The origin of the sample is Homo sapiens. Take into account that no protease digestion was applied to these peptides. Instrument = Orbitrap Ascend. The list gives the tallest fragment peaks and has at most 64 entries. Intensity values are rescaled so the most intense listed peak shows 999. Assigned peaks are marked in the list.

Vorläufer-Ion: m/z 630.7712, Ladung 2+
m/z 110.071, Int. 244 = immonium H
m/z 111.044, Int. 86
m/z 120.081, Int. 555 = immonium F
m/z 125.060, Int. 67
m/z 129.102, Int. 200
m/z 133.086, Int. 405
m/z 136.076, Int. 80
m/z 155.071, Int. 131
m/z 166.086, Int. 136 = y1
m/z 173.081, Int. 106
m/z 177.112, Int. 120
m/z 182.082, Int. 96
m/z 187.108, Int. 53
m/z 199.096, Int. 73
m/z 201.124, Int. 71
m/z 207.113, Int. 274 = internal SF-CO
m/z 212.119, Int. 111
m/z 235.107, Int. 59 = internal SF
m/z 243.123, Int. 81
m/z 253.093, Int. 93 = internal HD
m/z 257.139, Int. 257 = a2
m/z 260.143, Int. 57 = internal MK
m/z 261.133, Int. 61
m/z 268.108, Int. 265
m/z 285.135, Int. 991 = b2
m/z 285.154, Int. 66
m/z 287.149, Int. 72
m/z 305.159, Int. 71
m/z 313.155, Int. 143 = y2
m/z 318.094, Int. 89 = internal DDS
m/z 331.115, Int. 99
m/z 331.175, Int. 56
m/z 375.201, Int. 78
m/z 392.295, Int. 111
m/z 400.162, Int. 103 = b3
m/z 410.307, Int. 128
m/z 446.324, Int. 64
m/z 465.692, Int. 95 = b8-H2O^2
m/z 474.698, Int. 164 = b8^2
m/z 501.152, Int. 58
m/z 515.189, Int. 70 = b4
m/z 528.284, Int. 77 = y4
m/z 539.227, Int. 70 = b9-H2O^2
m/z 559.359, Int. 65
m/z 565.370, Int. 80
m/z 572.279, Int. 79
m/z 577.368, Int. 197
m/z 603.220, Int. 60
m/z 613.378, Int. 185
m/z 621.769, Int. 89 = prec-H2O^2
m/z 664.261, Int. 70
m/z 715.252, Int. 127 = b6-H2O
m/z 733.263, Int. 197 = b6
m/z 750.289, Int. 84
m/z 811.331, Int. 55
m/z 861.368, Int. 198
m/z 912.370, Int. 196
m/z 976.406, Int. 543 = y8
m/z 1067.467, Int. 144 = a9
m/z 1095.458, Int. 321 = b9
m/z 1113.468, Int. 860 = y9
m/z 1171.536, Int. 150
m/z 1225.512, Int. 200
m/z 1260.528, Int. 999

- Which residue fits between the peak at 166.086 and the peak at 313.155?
  Gap: 147.069 | Match: phenylalanine (F) | Residue mass: 147.068

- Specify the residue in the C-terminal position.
  Phenylalanine, written F.

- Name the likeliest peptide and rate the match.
  FHDDSMKSFF
Reliability: 0.99
Alternative assignments: none found

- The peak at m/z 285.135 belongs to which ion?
  The peak at m/z 285.135 is the ion b2, which here means the first 2 residues (FH), charge 1+.

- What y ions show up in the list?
  y1, y2, y4, y8 and y9.

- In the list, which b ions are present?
  b2, b3, b4, b6, b8 and b9.

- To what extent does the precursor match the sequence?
  The error is -0.2 ppm relative to the theoretical m/z of 630.7713.